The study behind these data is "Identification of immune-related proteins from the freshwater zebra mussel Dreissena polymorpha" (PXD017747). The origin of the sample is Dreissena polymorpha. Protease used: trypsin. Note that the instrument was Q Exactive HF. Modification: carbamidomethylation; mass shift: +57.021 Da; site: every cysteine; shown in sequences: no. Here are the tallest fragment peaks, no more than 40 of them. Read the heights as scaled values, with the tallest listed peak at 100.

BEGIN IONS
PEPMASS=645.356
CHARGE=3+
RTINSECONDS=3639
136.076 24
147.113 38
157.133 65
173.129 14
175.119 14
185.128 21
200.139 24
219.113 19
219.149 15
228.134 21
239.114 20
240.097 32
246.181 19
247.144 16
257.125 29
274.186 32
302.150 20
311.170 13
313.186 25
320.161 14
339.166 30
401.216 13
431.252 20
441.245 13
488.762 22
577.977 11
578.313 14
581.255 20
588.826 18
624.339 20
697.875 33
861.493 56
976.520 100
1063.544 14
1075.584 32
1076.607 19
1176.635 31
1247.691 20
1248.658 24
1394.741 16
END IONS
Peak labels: imm Y = 136.076 | y1 = 147.113 | a2 = 157.133 | b2 = 185.128 | int. QV-CO = 200.139 | int. FA = 219.113 | int. VF-CO = 219.149 | int. QV = 228.134 | y2 = 246.181 | int. VF = 247.144 | int. QQ = 257.125 | int. FAT-H2O = 302.150 | b3 = 313.186 | int. FAT = 320.161 | y8 2+ = 431.252 | b4 = 441.245 | y9 2+ = 488.762 | y11 2+ = 588.826 | y12 2+ = 624.339 | y13 2+ = 697.875 | y8 = 861.493 | y9 = 976.520 | y10 = 1075.584 | y11 = 1176.635 | y13 = 1394.741
Sequence: ALQQVFATVN[Deamidated]GARPYAVK - 0.99
Formula: C88H140N24O25; Explained intensity: 71%; Backbone bonds with an ion: 11 of 17; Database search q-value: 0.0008; Protein match: Uncharacterized protein (DPMN_163179, A0A9D4ERL0); Residues: 274-291; Protein's organism: Dreissena polymorpha; Neutral mass: 1933.046 Da; Residues the ladder does not order: A1-L2, G11-A16